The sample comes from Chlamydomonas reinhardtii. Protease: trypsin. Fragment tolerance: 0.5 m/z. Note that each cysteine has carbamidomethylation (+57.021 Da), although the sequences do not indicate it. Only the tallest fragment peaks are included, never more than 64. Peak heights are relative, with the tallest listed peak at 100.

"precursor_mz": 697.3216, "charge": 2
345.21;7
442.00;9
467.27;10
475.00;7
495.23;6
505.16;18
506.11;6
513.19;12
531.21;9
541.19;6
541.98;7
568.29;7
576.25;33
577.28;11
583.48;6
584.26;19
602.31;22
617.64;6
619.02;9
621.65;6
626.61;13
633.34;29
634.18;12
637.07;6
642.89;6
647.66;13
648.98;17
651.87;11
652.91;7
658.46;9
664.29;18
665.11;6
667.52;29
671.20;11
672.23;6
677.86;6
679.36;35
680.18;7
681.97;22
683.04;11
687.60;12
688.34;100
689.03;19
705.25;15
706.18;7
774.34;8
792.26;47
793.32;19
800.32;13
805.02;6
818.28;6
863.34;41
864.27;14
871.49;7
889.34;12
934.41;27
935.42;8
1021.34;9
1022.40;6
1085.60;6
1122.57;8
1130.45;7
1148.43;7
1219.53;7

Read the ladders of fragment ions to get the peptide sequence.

At charge 2+, a precursor m/z of 697.3216 gives a neutral mass of 1392.629 Da.

y ladder, starting at 19.018 for water plus a proton, read from the C-terminus:
y ion 505.16: +486.14 = an unread stretch
y ion 576.25: +71.09 = A
y ion 705.25: +129.00 = E
y ion 792.26: +87.01 = S
y ion 863.34: +71.08 = A
y ion 934.41: +71.07 = A
y ion 1021.34: +86.93 = S
y ion 1122.57: +101.23 = T
Gap between the last y ion and the whole peptide (MH+): 271.07 = a gap that may be D + R (this step gives no order)

b series, read from the N-terminus, beginning at a proton (1.007):
b ion 531.21: +530.20 = an unread stretch
b ion 602.31: +71.10 = A
b ion 818.28: +215.97 = a gap that may be D + T, or E + S (this step gives no order)
b ion 889.34: +71.06 = A
b ion 1148.43: +259.09 = a gap that may be C(+57.02) + V, or K/Q + M (this step gives no order)
b ion 1219.53: +71.10 = A
Remaining mass between the last b ion and MH+ - H2O: 156.10 = R

What the steps support is [gap 271.07]TSAASEA[gap 259.09]AR; they leave the rest open.

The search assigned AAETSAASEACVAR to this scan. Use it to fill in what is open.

- AAE: calculated 271.117, observed 271.07
- C[+57.0215]V: calculated 259.099, observed 259.09
Calculated mass 1392.630 Da; observed 1392.629 Da.

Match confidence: confident, 99%
Annotation:
y4	505.16
y5	576.25
y6	705.25
y7	792.26
y8	863.34
y9	934.41
y10	1021.34
y11	1122.57
b6	531.21
b7	602.31
b9	818.28
b10	889.34
b12	1148.43
b13	1219.53
y7-H2O	774.34
b6-H2O	513.19
b7-H2O	584.26
b8-H2O	671.20
b9-H2O	800.32
b12-H2O	1130.45
p-H2O²⁺	688.34
y4 M+1	506.11
y5 M+1	577.28
b8-H2O M+1	672.23
y6 M+1	706.18
y7 M+1	793.32
y8 M+1	864.27
y9 M+1	935.42
y10 M+1	1022.40